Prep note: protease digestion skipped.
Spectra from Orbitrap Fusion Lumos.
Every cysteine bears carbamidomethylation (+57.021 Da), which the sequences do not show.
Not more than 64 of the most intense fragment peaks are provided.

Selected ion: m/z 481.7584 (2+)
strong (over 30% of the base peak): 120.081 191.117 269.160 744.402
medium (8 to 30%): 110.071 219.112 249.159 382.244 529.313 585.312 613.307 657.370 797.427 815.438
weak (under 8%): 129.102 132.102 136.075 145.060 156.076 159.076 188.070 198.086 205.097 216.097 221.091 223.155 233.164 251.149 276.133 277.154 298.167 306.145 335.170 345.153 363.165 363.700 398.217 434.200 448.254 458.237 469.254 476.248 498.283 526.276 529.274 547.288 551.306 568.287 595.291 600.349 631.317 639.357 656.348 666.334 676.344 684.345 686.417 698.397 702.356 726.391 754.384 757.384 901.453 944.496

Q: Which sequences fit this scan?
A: {"FASGAFLHI": "99%"}

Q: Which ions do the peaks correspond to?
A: 110.07 (Imm-H), 120.08 (Imm-F), 132.10 (y1), 145.06 (int SG), 159.08 (int AS), 191.12 (a2), 198.09 (int ASG-H2O), 216.10 (int ASG), 219.11 (b2), 251.15 (y2-H2O), 269.16 (y2), 276.13 (int GAF), 306.15 (b3), 335.17 (a4), 345.15 (b4-H2O), 363.17 (b4), 363.70 (y7-H2O++), 382.24 (y3), 398.22 (int FLH), 434.20 (b5), 469.25 (int AFLH), 529.31 (y4), 600.35 (y5), 657.37 (y6), 676.34 (b7-H2O), 726.39 (y7-H2O), 744.40 (y7), 797.43 (y8-H2O), 815.44 (y8)